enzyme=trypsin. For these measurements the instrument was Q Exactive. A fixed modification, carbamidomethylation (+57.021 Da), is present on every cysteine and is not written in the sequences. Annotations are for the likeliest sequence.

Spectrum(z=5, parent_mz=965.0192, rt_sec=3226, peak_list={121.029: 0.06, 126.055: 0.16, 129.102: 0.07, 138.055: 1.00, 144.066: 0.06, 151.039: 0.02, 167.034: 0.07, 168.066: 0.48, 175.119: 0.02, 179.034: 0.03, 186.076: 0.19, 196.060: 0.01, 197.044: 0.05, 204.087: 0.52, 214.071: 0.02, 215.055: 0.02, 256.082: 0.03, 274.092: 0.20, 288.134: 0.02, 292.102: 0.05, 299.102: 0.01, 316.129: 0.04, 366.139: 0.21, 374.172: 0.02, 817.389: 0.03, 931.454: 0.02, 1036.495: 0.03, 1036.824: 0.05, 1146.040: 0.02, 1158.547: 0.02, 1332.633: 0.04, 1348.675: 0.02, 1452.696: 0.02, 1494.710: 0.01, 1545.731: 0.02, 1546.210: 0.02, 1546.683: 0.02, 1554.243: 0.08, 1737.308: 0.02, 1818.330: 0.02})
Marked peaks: nothing assigned
Ranked matches: no reliable match
Precursor neutral mass: 4820.060 Da